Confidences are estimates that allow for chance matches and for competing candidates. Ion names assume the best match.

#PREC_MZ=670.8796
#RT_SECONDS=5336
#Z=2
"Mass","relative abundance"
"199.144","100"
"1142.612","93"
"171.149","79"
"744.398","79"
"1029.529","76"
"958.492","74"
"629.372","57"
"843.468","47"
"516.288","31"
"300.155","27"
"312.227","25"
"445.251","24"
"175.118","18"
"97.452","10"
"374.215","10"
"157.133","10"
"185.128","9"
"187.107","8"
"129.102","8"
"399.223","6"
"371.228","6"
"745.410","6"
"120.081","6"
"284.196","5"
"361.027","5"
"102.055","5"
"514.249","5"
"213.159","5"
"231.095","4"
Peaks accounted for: y1+ +R (175.118), y3+ +AQ (374.215), y4+ +A (445.251), y5+ +A (516.288), y6+ +L (629.372), y7+ +D (744.398), y8+ +V (843.468), y9+ +D (958.492), y10+ +A (1029.529), y11+ +L (1142.612), b2+ +VV (199.144), b3+ +L (312.227), a2+ (171.149), int(LA-CO) (157.133), int(LA) (185.128), int(VL) (213.159), int(VLA) (284.196), int(LAD) (300.155), int(VLAD) (399.223)
What it could be:
- VVLADVDLAAAQR, probability 0.99
Modifications: none; Error: -1.0 ppm; Explained intensity: 92%; Bond coverage: 10 of 12; Species: Chlamydomonas reinhardtii; Precursor neutral mass: 1339.745 Da; Order not shown by the fragments: A11-Q12

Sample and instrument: The origin of the sample is Chlamydomonas reinhardtii. Sample details: material: soluble secretome of mating gametes; extract: SDS-PAGE gel slice, tryptic digest. Proteins were proteolysed with trypsin. Measured on Orbitrap Fusion.